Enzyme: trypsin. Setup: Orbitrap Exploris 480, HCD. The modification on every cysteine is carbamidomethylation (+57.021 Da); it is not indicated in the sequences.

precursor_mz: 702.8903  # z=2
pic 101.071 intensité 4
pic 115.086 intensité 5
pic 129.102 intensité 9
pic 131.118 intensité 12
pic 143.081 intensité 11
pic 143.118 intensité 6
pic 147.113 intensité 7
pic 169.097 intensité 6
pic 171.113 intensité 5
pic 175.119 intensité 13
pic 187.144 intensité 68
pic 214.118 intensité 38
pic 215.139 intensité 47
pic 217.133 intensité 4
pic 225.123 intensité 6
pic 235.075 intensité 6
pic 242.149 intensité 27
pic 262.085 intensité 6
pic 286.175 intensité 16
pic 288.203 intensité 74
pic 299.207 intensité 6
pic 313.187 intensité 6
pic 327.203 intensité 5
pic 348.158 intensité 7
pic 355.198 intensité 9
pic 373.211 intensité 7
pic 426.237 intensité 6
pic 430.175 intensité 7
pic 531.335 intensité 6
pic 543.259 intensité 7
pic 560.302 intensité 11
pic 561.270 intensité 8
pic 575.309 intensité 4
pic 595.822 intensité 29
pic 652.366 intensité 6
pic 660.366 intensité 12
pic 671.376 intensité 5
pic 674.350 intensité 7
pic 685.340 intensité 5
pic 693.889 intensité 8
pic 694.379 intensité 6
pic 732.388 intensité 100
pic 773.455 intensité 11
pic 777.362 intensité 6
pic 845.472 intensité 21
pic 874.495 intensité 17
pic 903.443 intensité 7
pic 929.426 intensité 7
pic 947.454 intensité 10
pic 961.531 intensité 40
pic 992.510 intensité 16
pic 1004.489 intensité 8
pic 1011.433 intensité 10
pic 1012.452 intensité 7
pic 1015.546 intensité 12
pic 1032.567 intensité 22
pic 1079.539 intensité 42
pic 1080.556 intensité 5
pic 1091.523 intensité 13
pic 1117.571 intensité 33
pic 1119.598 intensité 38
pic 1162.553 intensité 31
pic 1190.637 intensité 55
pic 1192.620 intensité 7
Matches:
  TLASASTLEKDLR | 0.99
PTMs: none
Chemical formula: C59H105N17O22
Error: +2.9 ppm
Bond coverage: 10 of 12
Precursor neutral mass: 1403.766 Da
Interpreted peaks: 175.119 = y1, 187.144 = a2, 215.139 = b2, 286.175 = b3, 288.203 = y2, 355.198 = b4-H2O, 373.211 = b4, 426.237 = b5-H2O, 560.302 = y10 2+, 595.822 = y11 2+, 652.366 = y12 2+, 660.366 = y5, 693.889 = precursor-H2O 2+, 694.379 = precursor-NH3 2+, 773.455 = y6, 874.495 = y7, 961.531 = y8, 1015.546 = y9-NH3, 1032.567 = y9, 1117.571 = b11, 1119.598 = y10, 1190.637 = y11
Another precursor seems to contribute: AAALSM(+15.99)IPTSTGAAK (2+), giving 143.081 = b2, 147.113 = y1, 214.118 = b3, 327.203 = b4, 561.270 = b6, 674.350 = b7, 732.388 = y8, 845.472 = y9, 992.510 = y10, 1079.539 = y11, 1192.620 = y12